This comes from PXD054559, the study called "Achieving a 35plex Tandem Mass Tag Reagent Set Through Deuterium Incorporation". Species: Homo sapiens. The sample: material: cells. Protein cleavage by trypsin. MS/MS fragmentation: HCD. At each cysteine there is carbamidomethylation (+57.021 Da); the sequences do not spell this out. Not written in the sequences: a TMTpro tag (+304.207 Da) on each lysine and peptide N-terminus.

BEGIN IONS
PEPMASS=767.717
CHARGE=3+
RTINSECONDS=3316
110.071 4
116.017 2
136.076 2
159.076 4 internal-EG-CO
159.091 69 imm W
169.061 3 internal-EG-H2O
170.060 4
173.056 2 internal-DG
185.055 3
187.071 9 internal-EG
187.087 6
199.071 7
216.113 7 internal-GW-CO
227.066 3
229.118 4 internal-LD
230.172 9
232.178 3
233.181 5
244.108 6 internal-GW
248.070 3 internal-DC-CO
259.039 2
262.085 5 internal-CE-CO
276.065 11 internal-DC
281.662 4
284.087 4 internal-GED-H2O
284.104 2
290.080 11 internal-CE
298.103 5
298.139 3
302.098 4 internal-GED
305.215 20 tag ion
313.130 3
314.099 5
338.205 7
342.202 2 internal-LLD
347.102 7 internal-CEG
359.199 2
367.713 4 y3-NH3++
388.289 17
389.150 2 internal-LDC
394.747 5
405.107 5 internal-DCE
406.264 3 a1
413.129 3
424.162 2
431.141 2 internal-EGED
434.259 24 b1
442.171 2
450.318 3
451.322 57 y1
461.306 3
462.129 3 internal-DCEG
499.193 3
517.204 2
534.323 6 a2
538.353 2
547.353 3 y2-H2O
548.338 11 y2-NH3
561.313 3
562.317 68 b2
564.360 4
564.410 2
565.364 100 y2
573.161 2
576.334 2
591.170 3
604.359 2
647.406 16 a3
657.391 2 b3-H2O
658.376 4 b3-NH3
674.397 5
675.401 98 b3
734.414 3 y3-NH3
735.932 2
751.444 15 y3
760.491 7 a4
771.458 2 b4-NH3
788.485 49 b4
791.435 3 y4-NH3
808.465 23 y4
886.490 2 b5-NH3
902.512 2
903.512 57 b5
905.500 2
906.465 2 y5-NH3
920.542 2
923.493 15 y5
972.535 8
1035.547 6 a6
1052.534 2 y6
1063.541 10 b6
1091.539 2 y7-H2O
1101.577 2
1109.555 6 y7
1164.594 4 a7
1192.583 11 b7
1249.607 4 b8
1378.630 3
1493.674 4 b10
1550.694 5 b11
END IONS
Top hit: EQLLDCEGEDGWNK (almost certain)
PTMs: only the fixed ones | Chemical formula: C86[13C]14H155N21[15N]4O34S | Explained intensity: 83% | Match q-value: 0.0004